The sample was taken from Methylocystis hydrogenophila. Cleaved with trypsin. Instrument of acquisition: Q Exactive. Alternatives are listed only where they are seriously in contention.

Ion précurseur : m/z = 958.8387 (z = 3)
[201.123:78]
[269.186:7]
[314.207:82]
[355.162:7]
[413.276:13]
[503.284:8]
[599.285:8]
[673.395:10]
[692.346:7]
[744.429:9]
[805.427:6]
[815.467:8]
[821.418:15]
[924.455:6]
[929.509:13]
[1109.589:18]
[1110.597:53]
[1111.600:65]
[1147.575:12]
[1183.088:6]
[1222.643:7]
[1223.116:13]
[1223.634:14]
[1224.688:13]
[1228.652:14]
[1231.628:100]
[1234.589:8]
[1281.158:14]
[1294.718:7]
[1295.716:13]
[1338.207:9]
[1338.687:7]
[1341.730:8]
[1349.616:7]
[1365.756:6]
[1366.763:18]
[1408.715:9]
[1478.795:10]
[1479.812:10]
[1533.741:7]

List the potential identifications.
TVIVPAGEMIQEQHIDAINAAGIQEVK
Estimated confidence: 99%

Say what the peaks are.
y4 503.284 | y6 673.395 | y7 744.429 | y8 815.467 | y9 929.509 | y12 1228.652 | y13 1341.730 | y14 1478.795 | y21^2 1147.575 | y22^2 1183.088 | y23^2 1231.628 | y24^2 1281.158 | b2 201.123 | b3 314.207 | b4 413.276 | y23-NH3^2 1223.116 | internal PAGE 355.162 | internal PAGEMI 599.285

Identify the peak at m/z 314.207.
m/z 314.207 is b3: the first 3 residues (TVI), charge 1+.

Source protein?
DNA-directed RNA polymerase subunit beta' (rpoC, A0A3G8M113, Methylocystis rosea), residues 852 to 878.

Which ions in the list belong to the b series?
b2, b3 and b4.